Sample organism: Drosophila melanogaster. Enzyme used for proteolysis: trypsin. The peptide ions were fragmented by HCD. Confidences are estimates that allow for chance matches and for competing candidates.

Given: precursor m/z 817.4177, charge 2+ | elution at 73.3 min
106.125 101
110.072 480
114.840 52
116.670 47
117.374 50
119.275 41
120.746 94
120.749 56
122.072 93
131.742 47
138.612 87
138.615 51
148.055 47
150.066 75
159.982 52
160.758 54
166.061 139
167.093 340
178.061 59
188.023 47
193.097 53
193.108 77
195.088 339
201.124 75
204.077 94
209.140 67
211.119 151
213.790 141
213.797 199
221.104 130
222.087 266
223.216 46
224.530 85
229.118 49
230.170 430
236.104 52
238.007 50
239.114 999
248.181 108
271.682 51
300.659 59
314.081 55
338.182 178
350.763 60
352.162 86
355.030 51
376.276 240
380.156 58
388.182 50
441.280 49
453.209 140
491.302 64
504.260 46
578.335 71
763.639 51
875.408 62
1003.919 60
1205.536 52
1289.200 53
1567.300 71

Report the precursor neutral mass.
With 1.00728 as the proton mass, (m/z − 1.00728) × 2 = 1632.821 Da.

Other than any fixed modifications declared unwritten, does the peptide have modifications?
Yes. What should be reported: a TMT 6/10/11-plex tag on K12.

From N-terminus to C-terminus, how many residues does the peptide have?
Residues: 12.

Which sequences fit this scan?
THVDIVEDFSDK(+229.16)
Match confidence: very strong, 99%

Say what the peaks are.
239.114 -> b2, 110.072 -> imm. H, 230.170 -> cleaved tag, 376.276 -> y1, 338.182 -> b3, 211.119 -> a2, 453.209 -> b4, 221.104 -> b2-H2O, 352.162 -> int(HVD), 578.335 -> y3, 491.302 -> y2